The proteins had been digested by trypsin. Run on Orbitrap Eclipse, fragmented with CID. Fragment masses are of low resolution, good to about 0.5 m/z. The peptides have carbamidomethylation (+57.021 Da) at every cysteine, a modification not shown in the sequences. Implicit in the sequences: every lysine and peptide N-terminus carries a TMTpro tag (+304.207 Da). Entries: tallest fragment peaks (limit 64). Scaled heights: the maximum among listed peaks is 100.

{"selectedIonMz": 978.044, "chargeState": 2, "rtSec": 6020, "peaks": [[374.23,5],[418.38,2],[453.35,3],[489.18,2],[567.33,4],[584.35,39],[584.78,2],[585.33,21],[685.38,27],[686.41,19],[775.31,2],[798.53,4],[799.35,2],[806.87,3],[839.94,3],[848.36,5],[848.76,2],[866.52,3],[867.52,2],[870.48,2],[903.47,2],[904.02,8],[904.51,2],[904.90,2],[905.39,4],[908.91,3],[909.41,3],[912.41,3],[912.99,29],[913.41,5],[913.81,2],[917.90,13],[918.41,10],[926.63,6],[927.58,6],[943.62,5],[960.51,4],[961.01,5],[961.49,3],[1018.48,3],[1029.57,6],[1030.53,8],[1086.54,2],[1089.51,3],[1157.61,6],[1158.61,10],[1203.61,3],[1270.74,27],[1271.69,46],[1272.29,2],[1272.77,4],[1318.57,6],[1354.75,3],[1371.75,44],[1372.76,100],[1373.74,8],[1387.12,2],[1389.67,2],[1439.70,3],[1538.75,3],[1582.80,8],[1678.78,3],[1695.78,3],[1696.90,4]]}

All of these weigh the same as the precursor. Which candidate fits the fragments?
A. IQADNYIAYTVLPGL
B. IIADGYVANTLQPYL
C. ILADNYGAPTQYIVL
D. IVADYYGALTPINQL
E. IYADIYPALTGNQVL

Result: D, IVADYYGALTPINQL.

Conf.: very high
Fragment assignments: 374.23 -> y3; 418.38 -> b1; 567.33 -> y5-17; 584.35 -> y5; 685.38 -> y6 or b4-18; 798.53 -> y7; 799.35 -> y7 13C; 866.52 -> b5; 926.63 -> y9; 1029.57 -> b6; 1086.54 -> b7; 1089.51 -> y10; 1157.61 -> b8; 1270.74 -> b9; 1354.75 -> b10-17; 1371.75 -> b10